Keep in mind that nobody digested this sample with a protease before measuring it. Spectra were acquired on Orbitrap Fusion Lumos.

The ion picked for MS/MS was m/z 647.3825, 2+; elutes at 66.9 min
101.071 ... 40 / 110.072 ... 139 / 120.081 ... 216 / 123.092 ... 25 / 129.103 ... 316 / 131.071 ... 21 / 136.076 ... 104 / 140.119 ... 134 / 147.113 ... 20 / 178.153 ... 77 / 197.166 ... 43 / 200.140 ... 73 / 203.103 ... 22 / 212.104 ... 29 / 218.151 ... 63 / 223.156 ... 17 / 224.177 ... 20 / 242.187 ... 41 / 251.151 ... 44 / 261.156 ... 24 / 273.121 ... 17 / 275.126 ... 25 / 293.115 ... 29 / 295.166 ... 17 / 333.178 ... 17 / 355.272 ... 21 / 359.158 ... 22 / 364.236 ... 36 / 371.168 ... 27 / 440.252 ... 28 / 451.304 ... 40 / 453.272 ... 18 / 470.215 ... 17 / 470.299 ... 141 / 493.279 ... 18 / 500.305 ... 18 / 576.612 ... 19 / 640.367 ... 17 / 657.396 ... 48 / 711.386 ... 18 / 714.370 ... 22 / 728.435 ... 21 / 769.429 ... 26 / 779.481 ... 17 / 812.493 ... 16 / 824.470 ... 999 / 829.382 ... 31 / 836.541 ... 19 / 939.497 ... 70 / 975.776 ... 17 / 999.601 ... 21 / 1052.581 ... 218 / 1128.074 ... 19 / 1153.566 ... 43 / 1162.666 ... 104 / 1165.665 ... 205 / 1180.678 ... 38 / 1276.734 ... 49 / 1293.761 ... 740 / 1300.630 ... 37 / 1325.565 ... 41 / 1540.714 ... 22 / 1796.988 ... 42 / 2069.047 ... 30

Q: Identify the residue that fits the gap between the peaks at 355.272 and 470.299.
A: It works out to 115.027, which fits aspartate (D) (residue mass 115.027).

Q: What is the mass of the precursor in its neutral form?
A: The m/z less the proton mass (1.00728), all multiplied by 2, is 1292.750 Da.

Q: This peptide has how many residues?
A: Number of residues: 10.

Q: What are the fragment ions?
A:
| m/z | ion |
|---|---|
| 295.166 | y2 +YI |
| 824.470 | y6 |
| 939.497 | y7 +D |
| 1052.581 | y8 +L |
| 1165.665 | y9 +L |
| 242.187 | b2 +KL |
| 355.272 | b3 +L |
| 470.299 | b4 +D |
| 836.541 | b7 +PRI |
| 999.601 | b8 +Y |
| 500.305 | b8^2+ |
| 1162.666 | b9 +Y |
| 224.177 | b2-18 |
| 453.272 | b4-17 |
| 1293.761 | prec |
| 136.076 | imm. Y |

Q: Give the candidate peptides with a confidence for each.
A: {"KLLDPRIYYI": "99%"}

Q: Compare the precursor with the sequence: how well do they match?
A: From the calculated m/z, 647.3819, an error of +0.9 ppm follows.

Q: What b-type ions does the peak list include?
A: b2, b3, b4, b7, b8 and b9.

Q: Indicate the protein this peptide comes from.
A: MAL-like protein (MALL, Q13021), residues 119 to 128.

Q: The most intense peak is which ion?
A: It is y6 at m/z 824.470: the last 6 residues (PRIYYI), charge 1+.